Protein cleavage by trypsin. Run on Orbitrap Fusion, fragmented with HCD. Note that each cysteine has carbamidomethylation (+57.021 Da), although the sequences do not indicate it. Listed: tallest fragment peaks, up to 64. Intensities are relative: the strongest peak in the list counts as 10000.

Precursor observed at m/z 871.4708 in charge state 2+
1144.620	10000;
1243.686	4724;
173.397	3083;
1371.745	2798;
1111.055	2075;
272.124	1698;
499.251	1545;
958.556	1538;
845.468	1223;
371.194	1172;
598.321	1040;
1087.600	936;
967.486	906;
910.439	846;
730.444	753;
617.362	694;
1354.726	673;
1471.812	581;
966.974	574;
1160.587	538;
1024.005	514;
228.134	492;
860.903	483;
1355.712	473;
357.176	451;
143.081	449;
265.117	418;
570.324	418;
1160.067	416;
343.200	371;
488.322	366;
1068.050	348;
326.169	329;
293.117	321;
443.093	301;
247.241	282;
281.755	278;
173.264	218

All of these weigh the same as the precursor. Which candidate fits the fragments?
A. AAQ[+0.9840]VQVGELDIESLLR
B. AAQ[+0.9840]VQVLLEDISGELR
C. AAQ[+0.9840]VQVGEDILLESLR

Final answer: A, AAQ[+0.9840]VQVGELDIESLLR. Matching b and y ions: 14 for A, 8 for B and 12 for C.

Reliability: 0.98
Ion assignments: y10 1144.620, y11 1243.686, y12 1371.745, b3 272.124, b5 499.251, y8 958.556, y7 845.468, b4 371.194, b6 598.321, y9 1087.600, y6 730.444, y5 617.362, y12-NH3 1354.726, internal-VQ 228.134, internal-Q[+0.9840]VQ 357.176, b2 143.081, a6 570.324, a4 343.200, y4 488.322